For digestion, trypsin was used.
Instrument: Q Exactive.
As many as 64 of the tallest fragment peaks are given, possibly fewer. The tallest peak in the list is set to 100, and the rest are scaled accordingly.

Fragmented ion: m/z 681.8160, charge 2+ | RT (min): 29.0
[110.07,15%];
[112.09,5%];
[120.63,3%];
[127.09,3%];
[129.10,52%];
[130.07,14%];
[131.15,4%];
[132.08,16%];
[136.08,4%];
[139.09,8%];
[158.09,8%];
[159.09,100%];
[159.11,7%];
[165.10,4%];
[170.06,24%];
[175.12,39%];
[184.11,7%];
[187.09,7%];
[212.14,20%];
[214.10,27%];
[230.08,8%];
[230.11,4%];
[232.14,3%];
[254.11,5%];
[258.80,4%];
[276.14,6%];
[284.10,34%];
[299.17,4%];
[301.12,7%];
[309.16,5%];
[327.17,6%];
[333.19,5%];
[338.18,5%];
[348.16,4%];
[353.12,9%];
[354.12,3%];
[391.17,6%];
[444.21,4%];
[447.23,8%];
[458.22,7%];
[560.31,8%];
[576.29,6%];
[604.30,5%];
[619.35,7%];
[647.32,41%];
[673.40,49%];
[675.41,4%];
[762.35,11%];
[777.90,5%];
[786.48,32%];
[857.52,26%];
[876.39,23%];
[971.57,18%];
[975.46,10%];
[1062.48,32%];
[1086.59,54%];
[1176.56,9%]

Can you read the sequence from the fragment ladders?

Precursor (2+) at m/z 681.8160: neutral mass 1361.617 Da.

Here is the y series, read from the C-terminus and starting from water plus a proton (19.018):
y1 175.12: +156.10 = R
y2 338.18: +163.06 = Y
y4 576.29: +238.11 = tentatively H + T, order unknown
y5 647.32: +71.03 = A
y6 762.35: +115.03 = D
y7 876.39: +114.04 = N
y8 975.46: +99.07 = V
y9 1062.48: +87.02 = S
What is left from the last y ion to MH+: 300.14 = a stretch that the mass alone does not identify

So far the sequence reads [gap 300.14]SVNDA[gap 238.11]YR, with masses in place of the unread parts.

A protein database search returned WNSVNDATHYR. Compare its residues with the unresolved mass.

- WN: calculated 300.122, observed 300.14
- TH: calculated 238.107, observed 238.11
The peptide's calculated mass is 1361.611 Da.

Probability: 99%
Peak identities: 175.12 = y1, 338.18 = y2, 576.29 = y4, 647.32 = y5, 762.35 = y6, 876.39 = y7, 975.46 = y8, 1062.48 = y9, 158.09 = y1-NH3, 458.22 = y3-NH3, 284.10 = b2-NH3, 230.08 = int ND, 110.07 = H immonium, 112.09 = R-NH3 immonium, 136.08 = Y immonium, 159.09 = W immonium
Probable second peptide in the scan: M[+15.9949]KDNAILINTGR [z=2] - 232.14 = y2, 276.14 = b2, 333.19 = y3, 391.17 = b3, 447.23 = y4, 673.40 = y6, 786.48 = y7, 857.52 = y8, 971.57 = y9, 1086.59 = y10